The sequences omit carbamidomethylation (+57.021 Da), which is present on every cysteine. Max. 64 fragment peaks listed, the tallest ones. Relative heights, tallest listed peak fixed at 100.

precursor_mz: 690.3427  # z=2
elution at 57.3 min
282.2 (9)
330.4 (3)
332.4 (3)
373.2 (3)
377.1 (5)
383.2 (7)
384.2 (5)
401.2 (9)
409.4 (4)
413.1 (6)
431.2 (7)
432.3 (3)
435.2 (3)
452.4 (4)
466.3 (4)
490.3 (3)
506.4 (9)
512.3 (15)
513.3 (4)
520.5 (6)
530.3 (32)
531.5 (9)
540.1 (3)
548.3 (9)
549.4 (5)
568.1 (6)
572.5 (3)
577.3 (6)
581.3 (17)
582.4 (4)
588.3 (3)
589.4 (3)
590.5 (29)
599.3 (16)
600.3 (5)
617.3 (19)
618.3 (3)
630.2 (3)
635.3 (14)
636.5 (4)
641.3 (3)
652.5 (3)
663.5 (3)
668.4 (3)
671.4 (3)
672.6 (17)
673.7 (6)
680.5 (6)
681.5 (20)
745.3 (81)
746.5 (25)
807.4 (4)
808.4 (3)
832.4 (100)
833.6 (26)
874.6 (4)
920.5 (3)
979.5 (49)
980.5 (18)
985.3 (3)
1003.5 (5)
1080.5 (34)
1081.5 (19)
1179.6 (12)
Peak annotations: 282.2: b_3-H2O; 377.1: y_3; 383.2: b_4-H2O; 401.2: b_4; 490.3: y_9²⁺; 506.4: y_4; 530.3: b_5-H2O; 531.5: b_5-H2O 13C; 548.3: b_5; 577.3: y_5; 581.3: y_11-H2O²⁺; 590.5: y_11²⁺; 617.3: b_6-H2O; 618.3: b_6-H2O 13C; 635.3: b_6; 636.5: b_6 13C; 681.5: precursor-H2O²⁺; 745.3: y_7; 746.5: y_7 13C; 832.4: y_8; 833.6: y_8 13C; 874.6: b_9; 979.5: y_9; 980.5: y_9 13C; 1003.5: b_10; 1080.5: y_10; 1081.5: y_10 13C; 1179.6: y_11
Ranked matches:
1. VTVTFSPAAESDR (99%)
Elemental formula: C59H94N16O22 | Calculated mass: 1378.6729 Da | Intensity explained: 77% | Backbone bonds with an ion: 8 of 12 | Protein: Lipoprotein (MXAN_1063, Q1DDE9) | Measured neutral mass: 1378.671 Da | Order not fixed by the main ion series: V1-T2, P7-A8, S11-R13

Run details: Taxonomy: Myxococcus xanthus DK 1622. Recorded for this sample: strain: DK1622; material: colony cells from interaction zone; medium: CTT agar (1.5%); pairing: wild type with wild type (non-boundary); genotype: wild type. Digestion enzyme: trypsin. Data were collected with CID fragmentation on LTQ Orbitrap Velos. The fragment scans are low resolution (about ±0.5 m/z).